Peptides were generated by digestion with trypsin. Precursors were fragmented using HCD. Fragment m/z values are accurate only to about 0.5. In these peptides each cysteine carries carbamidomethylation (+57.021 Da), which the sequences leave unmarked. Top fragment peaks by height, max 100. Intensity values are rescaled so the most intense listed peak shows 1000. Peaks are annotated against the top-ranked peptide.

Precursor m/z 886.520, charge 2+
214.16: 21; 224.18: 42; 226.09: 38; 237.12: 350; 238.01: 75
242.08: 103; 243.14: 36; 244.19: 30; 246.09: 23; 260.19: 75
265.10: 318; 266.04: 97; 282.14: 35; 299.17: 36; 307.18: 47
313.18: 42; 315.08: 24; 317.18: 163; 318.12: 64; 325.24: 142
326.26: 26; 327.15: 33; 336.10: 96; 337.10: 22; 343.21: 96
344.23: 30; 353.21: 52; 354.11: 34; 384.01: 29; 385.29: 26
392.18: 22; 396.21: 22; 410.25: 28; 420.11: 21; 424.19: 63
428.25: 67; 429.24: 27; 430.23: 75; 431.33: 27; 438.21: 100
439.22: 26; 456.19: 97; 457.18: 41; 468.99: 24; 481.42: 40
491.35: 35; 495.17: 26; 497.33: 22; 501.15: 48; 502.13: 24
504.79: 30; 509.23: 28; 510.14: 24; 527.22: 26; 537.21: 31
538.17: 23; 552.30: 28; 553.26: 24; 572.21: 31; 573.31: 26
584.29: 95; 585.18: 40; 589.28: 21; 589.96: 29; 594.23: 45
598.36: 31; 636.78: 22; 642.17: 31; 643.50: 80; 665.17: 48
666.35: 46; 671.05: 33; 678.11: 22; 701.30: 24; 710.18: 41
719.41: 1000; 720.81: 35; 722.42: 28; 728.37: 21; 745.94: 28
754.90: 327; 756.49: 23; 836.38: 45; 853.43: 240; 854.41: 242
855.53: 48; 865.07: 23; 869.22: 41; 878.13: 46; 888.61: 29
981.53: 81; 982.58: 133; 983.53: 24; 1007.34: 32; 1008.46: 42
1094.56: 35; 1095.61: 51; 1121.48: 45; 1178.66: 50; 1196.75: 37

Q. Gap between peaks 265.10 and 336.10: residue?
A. The interval measures 71.00 and matches alanine (A), residue mass 71.04.

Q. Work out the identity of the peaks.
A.
- 237.12: a2
- 242.08: y2-H2O
- 260.19: y2
- 265.10: b2
- 299.17: y3-H2O
- 317.18: y3
- 336.10: b3
- 430.23: y4
- 431.33: y4 13C
- 643.50: y7
- 719.41: y15^2
- 754.90: y16^2
- 756.49: y8
- 853.43: y9
- 981.53: y10
- 1178.66: y12-NH3

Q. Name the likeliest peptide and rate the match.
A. TYAPGSTIKPIAAAIGIK
Estimated probability: 0.99

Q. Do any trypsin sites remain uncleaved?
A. The peptide contains none.

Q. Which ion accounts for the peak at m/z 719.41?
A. Ion: y15^2. m/z: 719.41. Corresponds to the last 15 residues (PGSTIKPIAAAIGIK), charge 2+.